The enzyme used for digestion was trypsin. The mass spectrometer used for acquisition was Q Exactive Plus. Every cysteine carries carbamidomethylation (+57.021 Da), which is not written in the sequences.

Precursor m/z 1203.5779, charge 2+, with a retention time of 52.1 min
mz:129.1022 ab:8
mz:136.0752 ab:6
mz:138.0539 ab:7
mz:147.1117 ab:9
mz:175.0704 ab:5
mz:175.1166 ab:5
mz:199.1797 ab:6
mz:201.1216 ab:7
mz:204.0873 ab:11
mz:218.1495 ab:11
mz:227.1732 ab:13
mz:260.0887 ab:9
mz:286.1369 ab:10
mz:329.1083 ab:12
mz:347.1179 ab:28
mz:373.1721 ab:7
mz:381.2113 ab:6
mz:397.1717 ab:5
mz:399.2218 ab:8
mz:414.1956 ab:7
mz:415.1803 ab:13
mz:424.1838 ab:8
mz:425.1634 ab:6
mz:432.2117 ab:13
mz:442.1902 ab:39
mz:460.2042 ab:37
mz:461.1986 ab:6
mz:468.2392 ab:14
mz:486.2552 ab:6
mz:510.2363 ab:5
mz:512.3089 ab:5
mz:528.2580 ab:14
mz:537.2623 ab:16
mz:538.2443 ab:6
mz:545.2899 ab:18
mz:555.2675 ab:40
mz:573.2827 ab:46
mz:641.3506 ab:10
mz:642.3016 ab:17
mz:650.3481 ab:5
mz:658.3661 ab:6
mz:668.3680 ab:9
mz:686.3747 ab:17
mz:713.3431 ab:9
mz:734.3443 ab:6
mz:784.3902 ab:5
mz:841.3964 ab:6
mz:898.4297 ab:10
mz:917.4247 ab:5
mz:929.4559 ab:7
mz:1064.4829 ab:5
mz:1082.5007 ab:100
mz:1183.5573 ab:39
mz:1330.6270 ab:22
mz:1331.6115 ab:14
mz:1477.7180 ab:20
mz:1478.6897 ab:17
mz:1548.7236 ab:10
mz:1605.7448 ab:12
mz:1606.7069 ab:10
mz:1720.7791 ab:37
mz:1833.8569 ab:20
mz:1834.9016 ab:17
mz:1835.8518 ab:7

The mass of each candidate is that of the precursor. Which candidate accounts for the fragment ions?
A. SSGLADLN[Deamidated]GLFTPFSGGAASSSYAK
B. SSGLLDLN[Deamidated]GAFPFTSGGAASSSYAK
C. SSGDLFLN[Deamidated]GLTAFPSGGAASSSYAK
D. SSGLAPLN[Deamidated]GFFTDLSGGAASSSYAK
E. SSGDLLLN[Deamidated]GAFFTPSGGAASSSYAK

E, i.e. SSGDLLLN[Deamidated]GAFFTPSGGAASSSYAK.

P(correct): 0.99
Peak assignments: 129.1022 -> y1-H2O+; 136.0752 -> imm(Y); 147.1117 -> y1+; 175.0704 -> b2+; 199.1797 -> LL-CO internal; 201.1216 -> y2-NH3+; 218.1495 -> y2+; 227.1732 -> LL internal; 260.0887 -> SGD internal; 286.1369 -> GDL internal; 329.1083 -> b4-H2O+; 347.1179 -> b4+; 373.1721 -> SGDL internal; 381.2113 -> y3+; 399.2218 -> GDLL internal; 425.1634 -> SSSY internal; 442.1902 -> b5-H2O+; 460.2042 -> b5+; 468.2392 -> y4+; 537.2623 -> y5-H2O+; 538.2443 -> y5-NH3+; 545.2899 -> a6+; 555.2675 -> y5+; 573.2827 -> b6+; 642.3016 -> y6+; 668.3680 -> b7-H2O+; 686.3747 -> b7+; 713.3431 -> y7+; 784.3902 -> y8+; 841.3964 -> y9+; 898.4297 -> y10+; 917.4247 -> y19++; 929.4559 -> b10+; 1064.4829 -> y12-H2O+; 1082.5007 -> y12+; 1183.5573 -> y13+; 1330.6270 -> y14+; 1477.7180 -> y15+; 1548.7236 -> y16+; 1605.7448 -> y17+; 1720.7791 -> y18+; 1833.8569 -> y19+